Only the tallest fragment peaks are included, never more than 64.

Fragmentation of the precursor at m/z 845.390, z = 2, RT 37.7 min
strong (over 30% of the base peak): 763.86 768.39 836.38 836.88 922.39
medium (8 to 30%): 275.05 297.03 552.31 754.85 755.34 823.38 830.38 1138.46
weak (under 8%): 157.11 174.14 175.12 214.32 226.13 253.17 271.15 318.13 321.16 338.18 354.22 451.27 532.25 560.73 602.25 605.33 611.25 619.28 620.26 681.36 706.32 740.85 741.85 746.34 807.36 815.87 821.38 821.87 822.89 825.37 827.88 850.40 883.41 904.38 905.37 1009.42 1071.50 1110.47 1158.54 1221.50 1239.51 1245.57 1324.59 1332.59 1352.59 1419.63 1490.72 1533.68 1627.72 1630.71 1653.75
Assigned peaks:
836.88 precursor-NH3^2+
768.39 y6
922.39 b9
836.38 precursor-H2O^2+
754.85 b14^2+
1138.46 b11
552.31 y4
1533.68 y14
321.16 y2-NH3
1239.51 b12
905.37 b9-NH3
1352.59 b13
1419.63 y13
746.34 b14-NH3^2+
1221.50 b12-H2O
1332.59 y12
1110.47 a11
611.25 b12-H2O^2+
807.36 b8
1009.42 b10
1245.57 y11
1071.50 y9
532.25 b5
271.15 b2
451.27 y3
620.26 b12^2+
1158.54 y10
560.73 b11-H2O^2+
602.25 b6-NH3
619.28 b6
318.13 int(SET)
706.32 b7
883.41 y7
904.38 b9-H2O
338.18 y2
681.36 y5
Candidate: RNSSSSSTDSETLRY
Posterior probability: 99%
Also possible: n/a
Calculated mass: 1688.7602 Da; Intensity explained: 60%; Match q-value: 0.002; Species: Homo sapiens; Precursor neutral mass: 1688.765 Da; Order not fixed by the main ion series: none

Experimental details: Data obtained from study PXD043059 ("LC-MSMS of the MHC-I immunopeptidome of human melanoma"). The sample is from Homo sapiens. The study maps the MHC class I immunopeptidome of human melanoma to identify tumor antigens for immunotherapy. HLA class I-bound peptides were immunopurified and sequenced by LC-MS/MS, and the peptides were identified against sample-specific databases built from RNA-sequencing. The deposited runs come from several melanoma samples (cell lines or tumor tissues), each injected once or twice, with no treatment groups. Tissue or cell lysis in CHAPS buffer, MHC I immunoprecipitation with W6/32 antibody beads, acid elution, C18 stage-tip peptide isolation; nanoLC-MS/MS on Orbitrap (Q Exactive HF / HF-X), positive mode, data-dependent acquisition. Conditions of this sample: extract: MHC class I immunoprecipitated peptides. Data were acquired on peptides that had not been treated with a protease.